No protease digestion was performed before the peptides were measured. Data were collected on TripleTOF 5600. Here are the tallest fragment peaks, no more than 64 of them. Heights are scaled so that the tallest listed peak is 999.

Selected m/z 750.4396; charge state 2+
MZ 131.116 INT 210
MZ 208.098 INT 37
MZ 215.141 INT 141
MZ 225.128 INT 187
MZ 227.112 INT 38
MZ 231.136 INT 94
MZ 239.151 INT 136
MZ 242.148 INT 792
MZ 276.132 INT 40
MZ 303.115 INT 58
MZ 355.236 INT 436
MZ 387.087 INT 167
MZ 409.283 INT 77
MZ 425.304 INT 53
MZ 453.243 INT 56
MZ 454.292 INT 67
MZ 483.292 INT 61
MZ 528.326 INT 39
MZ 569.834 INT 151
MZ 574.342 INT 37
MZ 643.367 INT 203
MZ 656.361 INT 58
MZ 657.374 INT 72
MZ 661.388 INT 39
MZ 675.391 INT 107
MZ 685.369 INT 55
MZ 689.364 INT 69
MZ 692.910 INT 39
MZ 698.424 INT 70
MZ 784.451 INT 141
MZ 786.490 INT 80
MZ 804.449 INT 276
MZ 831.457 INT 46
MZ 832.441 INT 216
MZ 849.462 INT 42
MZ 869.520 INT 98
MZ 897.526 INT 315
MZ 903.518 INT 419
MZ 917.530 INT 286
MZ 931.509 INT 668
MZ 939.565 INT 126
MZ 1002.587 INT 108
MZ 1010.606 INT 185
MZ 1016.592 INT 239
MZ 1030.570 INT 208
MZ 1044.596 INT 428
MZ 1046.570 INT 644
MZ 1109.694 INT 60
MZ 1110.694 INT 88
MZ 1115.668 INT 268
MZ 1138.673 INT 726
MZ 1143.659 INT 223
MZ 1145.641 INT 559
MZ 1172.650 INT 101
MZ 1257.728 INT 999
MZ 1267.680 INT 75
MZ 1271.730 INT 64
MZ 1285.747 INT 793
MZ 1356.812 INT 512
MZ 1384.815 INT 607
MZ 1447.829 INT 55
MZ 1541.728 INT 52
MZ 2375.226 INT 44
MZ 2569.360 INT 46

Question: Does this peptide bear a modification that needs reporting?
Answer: No reportable modification.

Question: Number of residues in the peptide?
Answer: Residues: 13.

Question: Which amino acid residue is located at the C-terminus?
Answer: Proline (P)

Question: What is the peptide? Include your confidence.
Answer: {"LQLVEISRAQFVP": "almost certain, 99%"}

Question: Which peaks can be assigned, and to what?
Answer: 215.141 = y2, 225.128 = b2-17, 242.148 = b2, 276.132 = internal QF, 355.236 = b3, 454.292 = b4, 569.834 = b10^2+, 643.367 = b11^2+, 685.369 = y12-17^2+, 692.910 = b12^2+, 804.449 = y7, 917.530 = y8, 939.565 = b8, 1010.606 = b9, 1046.570 = y9, 1138.673 = b10, 1145.641 = y10, 1257.728 = a11, 1285.747 = b11, 1356.812 = a12, 1384.815 = b12